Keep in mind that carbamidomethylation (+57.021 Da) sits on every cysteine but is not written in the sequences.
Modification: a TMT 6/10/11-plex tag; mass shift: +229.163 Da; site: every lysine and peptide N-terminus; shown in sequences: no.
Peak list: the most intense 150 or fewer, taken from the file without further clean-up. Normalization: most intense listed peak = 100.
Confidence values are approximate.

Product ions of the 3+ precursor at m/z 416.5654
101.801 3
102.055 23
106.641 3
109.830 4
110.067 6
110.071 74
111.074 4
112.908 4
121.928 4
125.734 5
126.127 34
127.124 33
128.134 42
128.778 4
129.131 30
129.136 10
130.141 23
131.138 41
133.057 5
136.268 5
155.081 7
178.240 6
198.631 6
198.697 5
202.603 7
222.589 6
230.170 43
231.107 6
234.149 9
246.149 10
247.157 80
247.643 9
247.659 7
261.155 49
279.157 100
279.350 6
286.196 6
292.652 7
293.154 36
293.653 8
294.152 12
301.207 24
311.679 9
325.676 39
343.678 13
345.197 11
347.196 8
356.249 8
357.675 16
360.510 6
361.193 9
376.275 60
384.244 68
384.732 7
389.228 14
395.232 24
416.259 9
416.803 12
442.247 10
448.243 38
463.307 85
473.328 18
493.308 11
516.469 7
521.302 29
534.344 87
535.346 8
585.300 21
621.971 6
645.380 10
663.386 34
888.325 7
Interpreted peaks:
376.28: y1 +K
463.31: y2 +S
534.34: y3 +A
663.39: y4 +E
301.21: b1 +A
448.24: b2 +M[Oxidation]
585.30: b3 +H
293.15: b3 2+
357.68: b4 2+ +E
645.38: y4-H2O
384.24: b2-CH4SO
521.30: b3-CH4SO
395.23: prec-CH4SO 3+
102.06: imm E
110.07: imm H
230.17: cleaved tag
126.13: reporter ion
127.12: reporter ion
128.13: reporter ion
129.13: reporter ion
129.14: reporter ion
130.14: reporter ion
131.14: reporter ion
111.07: imm H iso1
293.65: b3 2+ iso1
535.35: y3 iso1
Potential peptides: {"AM[Oxidation]HEASK": "99%"}
Precursor error: -0.1 ppm; Explained intensity: 61%; Bond coverage: 6 of 6; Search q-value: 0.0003; Taxon: Felis catus

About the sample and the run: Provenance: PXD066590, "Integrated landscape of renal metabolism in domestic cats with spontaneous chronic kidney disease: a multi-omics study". Organism(s): Felis catus. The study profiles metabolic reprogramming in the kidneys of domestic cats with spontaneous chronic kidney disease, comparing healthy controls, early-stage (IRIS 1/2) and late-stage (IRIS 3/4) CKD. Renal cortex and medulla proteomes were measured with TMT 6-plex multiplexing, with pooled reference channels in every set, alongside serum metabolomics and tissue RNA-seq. Sample details: material: kidney cortex. Cleavage enzyme: trypsin. MS used: Orbitrap Fusion Lumos.